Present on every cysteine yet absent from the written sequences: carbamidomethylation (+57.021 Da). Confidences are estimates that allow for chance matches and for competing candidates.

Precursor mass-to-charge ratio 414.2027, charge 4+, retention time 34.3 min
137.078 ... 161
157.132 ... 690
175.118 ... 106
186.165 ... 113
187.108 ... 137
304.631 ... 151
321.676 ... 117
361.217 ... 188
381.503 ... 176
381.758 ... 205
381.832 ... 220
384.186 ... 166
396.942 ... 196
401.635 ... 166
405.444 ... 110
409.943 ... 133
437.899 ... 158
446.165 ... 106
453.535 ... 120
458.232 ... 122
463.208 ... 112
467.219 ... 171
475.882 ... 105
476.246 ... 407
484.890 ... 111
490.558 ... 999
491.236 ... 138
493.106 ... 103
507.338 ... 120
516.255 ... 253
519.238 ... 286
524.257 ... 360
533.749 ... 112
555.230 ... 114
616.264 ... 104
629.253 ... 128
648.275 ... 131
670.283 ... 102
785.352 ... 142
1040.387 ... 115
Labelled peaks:
157.132	a2
175.118	y1
361.217	y3
409.943	p-NH3++++
458.232	y4-H2O
476.246	y4
629.253	y11++
670.283	y12-NH3++
Leading candidate: AILVDLEPGTMDSVR and a potassium ion in place of a proton (+37.956 Da), position not fixed by the fragments
Certainty: 40%
Other contenders: another sequence or form 60%

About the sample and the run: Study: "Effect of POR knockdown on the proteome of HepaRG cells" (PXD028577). Source organism: Homo sapiens. Experimental condition: strain: HepaRG; material: differentiated HepaRG cells. The peptides result from digestion with trypsin. Source instrument: 6550 iFunnel Q-TOF LC/MS.